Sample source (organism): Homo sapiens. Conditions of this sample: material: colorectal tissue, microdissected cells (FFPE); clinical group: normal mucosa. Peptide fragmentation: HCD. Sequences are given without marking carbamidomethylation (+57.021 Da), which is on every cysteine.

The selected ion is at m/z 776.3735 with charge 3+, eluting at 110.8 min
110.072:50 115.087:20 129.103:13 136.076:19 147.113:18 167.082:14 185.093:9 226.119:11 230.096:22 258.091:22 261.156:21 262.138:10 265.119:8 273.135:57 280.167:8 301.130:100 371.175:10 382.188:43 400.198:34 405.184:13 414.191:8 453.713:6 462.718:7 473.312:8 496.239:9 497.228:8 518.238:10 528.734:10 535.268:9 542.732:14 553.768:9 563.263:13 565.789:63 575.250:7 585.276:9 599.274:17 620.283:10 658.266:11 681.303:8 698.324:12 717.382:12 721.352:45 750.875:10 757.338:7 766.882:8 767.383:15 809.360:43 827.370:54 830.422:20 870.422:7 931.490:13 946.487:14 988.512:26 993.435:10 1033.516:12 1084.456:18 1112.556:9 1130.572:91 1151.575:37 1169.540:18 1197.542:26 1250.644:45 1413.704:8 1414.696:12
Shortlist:
* EYSRYQPCLPSTQEDVINK (99%)
Calculated mass: 2326.0900 Da | Explained intensity: 44% | Backbone bonds with an ion: 10 of 18 | Species: Homo sapiens | Neutral mass: 2326.099 Da | Residues whose order the peaks leave open: E1-Q6, T12-Q13, E14-D15, V16-I17
Peak annotations: 129.103 (y1-H2O), 136.076 (Y immonium), 147.113 (y1), 261.156 (y2), 265.119 (a2), 371.175 (int(PCL)), 405.184 (b6-H2O(2+)), 414.191 (b6(2+)), 453.713 (b7-H2O(2+)), 462.718 (b7(2+)), 473.312 (y4), 518.238 (b4-H2O), 535.268 (int(SRYQ)), 542.732 (b8(2+)), 565.789 (y10(2+)), 599.274 (b9(2+)), 658.266 (int(PSTQED)), 681.303 (b5-H2O), 717.382 (y6), 750.875 (y13(2+)), 809.360 (b6-H2O), 827.370 (b6), 946.487 (y8), 1033.516 (y9), 1084.456 (b8), 1112.556 (y10-H2O), 1130.572 (y10), 1169.540 (a9), 1197.542 (b9)